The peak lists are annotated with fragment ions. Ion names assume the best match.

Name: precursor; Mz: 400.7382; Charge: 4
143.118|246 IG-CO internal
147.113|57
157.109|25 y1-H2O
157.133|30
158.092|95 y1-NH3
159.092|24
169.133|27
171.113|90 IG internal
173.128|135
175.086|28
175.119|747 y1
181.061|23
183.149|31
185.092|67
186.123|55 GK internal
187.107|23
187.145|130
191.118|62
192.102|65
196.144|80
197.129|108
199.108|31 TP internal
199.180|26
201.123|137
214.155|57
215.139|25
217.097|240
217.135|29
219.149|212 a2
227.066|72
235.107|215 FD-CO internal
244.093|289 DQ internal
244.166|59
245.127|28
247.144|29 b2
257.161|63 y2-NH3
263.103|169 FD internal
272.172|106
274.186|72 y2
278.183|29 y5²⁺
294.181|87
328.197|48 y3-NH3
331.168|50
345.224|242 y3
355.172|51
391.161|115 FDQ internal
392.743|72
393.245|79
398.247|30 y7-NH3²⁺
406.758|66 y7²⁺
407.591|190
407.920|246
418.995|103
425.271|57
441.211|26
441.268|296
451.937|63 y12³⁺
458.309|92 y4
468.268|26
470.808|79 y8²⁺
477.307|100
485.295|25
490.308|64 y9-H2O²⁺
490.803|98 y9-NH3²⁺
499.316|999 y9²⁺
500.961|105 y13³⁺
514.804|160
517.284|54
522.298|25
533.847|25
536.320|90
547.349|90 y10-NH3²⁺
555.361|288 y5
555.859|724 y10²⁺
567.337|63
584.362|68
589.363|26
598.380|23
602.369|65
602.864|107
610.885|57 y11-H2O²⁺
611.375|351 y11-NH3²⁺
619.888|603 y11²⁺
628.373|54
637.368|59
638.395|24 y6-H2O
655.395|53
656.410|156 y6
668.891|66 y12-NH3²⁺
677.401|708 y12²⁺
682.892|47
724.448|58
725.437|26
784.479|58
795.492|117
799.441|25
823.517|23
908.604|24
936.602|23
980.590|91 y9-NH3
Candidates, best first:
1. VFDQIGKRTPIAVR [0.99]
PTMs: none
Explained intensity: 63%
Backbone bonds with an ion: 13 of 13
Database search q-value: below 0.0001
Source protein: Catalase (CAT, F7D854)
Position in protein: 135-148

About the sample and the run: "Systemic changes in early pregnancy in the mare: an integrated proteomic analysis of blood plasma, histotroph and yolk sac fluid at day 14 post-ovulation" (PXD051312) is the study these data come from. Biological source: Equus caballus. Proteins were cut into peptides with trypsin. Which fragmentation method? HCD.